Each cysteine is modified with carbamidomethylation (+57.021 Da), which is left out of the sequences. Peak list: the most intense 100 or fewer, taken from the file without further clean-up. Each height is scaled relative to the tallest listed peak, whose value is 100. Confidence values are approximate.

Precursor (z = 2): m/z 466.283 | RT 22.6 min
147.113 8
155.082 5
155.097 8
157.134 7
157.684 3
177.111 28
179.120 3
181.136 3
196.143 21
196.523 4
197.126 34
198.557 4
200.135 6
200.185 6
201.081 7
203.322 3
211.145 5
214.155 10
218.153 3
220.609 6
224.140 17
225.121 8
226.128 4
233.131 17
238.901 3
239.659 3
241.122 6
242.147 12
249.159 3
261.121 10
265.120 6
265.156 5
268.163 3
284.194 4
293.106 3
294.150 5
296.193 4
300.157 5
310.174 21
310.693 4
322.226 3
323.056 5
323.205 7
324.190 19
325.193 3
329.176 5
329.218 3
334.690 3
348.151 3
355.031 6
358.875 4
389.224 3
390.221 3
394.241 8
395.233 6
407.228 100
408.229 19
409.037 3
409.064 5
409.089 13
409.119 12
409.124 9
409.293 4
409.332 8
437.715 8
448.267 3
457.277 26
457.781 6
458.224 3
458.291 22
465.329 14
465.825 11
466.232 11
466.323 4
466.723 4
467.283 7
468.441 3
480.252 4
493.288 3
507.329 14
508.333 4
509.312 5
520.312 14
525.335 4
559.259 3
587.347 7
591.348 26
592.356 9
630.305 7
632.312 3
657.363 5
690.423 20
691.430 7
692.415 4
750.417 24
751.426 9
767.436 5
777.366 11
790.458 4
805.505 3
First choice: QLVALPYK
Posterior probability: 99%
Modifications: none | Matched intensity: 42% | Cleavages seen: 6 of 7 | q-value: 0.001 | Stretches of unproven order: Q1-L2
Peak identities: 147.113 y1, 214.155 a2, 224.140 b2-H2O, 225.121 b2-NH3, 242.147 b2, 284.194 internal LVA, 310.174 y2, 323.205 b3-H2O, 324.190 b3-NH3, 325.193 b3-NH3 13C, 394.241 b4-H2O, 395.233 b4-NH3, 407.228 y3, 408.229 y3 13C, 457.277 parent-H2O²⁺, 457.781 parent-H2O²⁺ 13C, 507.329 b5-H2O, 508.333 b5-H2O 13C, 520.312 y4, 525.335 b5, 591.348 y5, 592.356 y5 13C, 690.423 y6, 691.430 y6 13C, 767.436 b7-H2O

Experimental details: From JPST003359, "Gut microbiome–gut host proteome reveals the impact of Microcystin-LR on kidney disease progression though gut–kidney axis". Experimental condition: treatment: no microcystin-LR. Protease: trypsin.